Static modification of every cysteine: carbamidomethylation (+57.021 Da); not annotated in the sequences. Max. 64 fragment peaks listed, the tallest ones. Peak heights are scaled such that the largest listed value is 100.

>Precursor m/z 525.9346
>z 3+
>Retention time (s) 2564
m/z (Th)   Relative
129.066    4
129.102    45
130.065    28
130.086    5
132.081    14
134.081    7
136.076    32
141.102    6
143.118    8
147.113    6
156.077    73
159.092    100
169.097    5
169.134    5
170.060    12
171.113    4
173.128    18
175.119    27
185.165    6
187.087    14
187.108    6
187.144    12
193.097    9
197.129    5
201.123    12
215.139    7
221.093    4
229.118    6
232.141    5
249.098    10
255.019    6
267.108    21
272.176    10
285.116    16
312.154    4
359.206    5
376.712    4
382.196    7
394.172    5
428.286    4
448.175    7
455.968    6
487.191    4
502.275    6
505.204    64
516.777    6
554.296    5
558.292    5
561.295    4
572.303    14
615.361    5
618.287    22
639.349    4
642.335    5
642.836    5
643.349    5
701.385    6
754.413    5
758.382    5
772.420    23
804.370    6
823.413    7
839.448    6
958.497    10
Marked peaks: 129.07 is internal GA, 136.08 is Y immonium, 143.12 is internal IG-CO, 156.08 is y1, 159.09 is W immonium, 171.11 is internal IG, 173.13 is a2, 193.10 is internal GY-CO, 201.12 is b2, 221.09 is internal GY, 229.12 is internal VE, 267.11 is y2-H2O, 285.12 is y2, 428.29 is b4, 487.19 is y4-H2O, 505.20 is y4, 618.29 is y5, 701.39 is b7, 754.41 is b8-H2O, 772.42 is b8, 804.37 is y6, 958.50 is b9
Call: SLKVESGAWIGYEH
Certainty: 0.99
Chemical formula: C72H106N18O22
Monoisotopic mass: 1574.7729 Da
Error: +5.7 ppm
Protein: Beta-crystallin A3 (CRYBA1, P05813)
Residues: 65-78
Species: Homo sapiens
Specificity: one end was not made by the enzyme
Stretches of unproven order: S1-L2, K3-V4, E5-G7, G11-Y12

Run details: Taxon: Homo sapiens. Recorded for this sample: material: lens fiber cells; extract: urea-insoluble fraction; lens region: outer nucleus. Cleaved with trypsin. Tandem mass spectra were obtained on Q Exactive by means of HCD fragmentation.